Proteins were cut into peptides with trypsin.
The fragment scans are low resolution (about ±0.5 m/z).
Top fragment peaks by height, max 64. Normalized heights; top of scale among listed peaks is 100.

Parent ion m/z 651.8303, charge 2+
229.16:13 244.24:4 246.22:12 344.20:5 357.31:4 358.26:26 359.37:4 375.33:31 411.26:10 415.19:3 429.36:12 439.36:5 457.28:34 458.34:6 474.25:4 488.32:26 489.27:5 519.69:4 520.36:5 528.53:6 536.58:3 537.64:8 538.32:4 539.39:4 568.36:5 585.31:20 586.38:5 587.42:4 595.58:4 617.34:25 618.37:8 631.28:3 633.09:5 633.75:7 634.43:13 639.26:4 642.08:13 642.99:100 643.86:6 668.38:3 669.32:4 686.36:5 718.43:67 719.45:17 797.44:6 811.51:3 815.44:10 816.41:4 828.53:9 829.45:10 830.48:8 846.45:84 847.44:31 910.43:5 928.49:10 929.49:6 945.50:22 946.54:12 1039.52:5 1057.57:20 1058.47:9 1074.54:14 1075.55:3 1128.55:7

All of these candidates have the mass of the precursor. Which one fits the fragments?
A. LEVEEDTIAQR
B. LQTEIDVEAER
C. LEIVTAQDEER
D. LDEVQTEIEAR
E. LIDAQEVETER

Choice D, LDEVQTEIEAR. Matched b and y ions stand at 4 for A, 7 for B, 3 for C, 19 for D and 4 for E.

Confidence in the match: almost certain, 99%
Annotated peaks: 229.16 -> b2 | 246.22 -> y2 | 357.31 -> y3-H2O | 358.26 -> b3 or y3-NH3 | 375.33 -> y3 | 429.36 -> a4 | 439.36 -> b4-H2O | 457.28 -> b4 | 458.34 -> b4+i | 488.32 -> y4 | 489.27 -> y4+i | 568.36 -> b5-NH3 | 585.31 -> b5 | 586.38 -> b5+i | 617.34 -> y5 | 618.37 -> y5+i | 642.99 -> precursor-H2O^2 | 668.38 -> b6-H2O | 669.32 -> b6-NH3 | 686.36 -> b6 | 718.43 -> y6 | 719.45 -> y6+i | 797.44 -> b7-H2O | 815.44 -> b7 | 816.41 -> b7+i | 828.53 -> y7-H2O | 829.45 -> y7-NH3 | 846.45 -> y7 | 847.44 -> y7+i | 910.43 -> b8-H2O | 928.49 -> b8 | 929.49 -> b8+i | 945.50 -> y8 | 946.54 -> y8+i | 1039.52 -> b9-H2O | 1057.57 -> b9 | 1058.47 -> b9+i | 1074.54 -> y9 | 1075.55 -> y9+i | 1128.55 -> b10